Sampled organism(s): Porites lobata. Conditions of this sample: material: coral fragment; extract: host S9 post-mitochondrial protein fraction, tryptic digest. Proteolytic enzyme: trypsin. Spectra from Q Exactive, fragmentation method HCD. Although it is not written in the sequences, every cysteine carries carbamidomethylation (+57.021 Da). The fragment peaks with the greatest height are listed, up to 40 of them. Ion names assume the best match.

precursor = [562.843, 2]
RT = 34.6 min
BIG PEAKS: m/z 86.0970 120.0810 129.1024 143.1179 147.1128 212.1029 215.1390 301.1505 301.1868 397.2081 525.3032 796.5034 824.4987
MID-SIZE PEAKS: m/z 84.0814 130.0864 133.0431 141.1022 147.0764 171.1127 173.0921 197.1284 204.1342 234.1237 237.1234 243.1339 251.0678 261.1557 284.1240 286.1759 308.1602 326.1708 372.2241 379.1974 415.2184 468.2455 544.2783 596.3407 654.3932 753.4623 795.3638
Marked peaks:
| m/z | ion |
|---|---|
| 147.1128 | y1 +K |
| 204.1342 | y2 +G |
| 301.1868 | y3 +P |
| 372.2241 | y4 +A |
| 654.3932 | b6 |
| 753.4623 | b7 +V |
| 824.4987 | b8 +A |
| 129.1024 | y1-18 |
| 130.0864 | y1-17 |
| 796.5034 | a8 |
| 84.0814 | Imm-K-17 |
| 86.0970 | Imm-L/I |
Rank 1: RIAEAIVAPGK [near certain]
Modifications: none; Elemental formula: C50H89N15O14; Monoisotopic mass: 1123.6713 Da; Cleavages seen: 5 of 10; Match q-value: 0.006; Protein: Fructose-bisphosphate aldolase (PLOB_00017641, A0ABN8NH48); Protein positions: 15-25; Measured neutral mass: 1123.671 Da